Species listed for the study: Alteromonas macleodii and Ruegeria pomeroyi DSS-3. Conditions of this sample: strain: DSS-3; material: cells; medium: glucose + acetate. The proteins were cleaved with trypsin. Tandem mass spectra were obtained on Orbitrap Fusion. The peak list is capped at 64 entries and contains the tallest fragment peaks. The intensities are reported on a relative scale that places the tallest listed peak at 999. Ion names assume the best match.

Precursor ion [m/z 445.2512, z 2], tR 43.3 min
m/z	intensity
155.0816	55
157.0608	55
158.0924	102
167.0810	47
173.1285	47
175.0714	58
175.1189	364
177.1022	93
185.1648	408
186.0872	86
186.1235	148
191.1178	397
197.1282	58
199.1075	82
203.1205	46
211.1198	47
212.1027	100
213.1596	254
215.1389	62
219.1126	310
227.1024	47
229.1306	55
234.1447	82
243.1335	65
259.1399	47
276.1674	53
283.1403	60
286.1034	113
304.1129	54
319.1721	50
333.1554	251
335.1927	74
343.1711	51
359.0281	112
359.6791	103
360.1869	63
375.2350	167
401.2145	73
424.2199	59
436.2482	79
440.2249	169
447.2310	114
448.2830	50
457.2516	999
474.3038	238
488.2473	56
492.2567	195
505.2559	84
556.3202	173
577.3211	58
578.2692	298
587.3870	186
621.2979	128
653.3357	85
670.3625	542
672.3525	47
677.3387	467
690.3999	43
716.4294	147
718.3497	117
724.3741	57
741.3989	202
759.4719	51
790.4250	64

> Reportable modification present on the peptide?
No, there is none to report.

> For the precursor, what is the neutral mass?
It is 888.488 Da, since (m/z − 1.00728) × 2 gives that value.

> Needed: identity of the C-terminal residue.
Arginine, i.e. R.

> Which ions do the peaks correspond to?
175.1189 y1+ +R; 319.1721 y3+ +SG; 447.2310 y4+ +Q; 578.2692 y5+ +M; 677.3387 y6+ +V; 790.4250 y7+ +L; 213.1596 b2+ +VL; 158.0924 y1-NH3+; 185.1648 a2+; 436.2482 prec-H2O++

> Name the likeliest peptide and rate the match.
VLVMQSGR, 0.99
Further peaks fit a co-eluting peptide: FANVPNAR (2+), giving 219.1126 b2+; 333.1554 b3+; 457.2516 y4+; 556.3202 y5+; 670.3625 y6+; 741.3989 y7+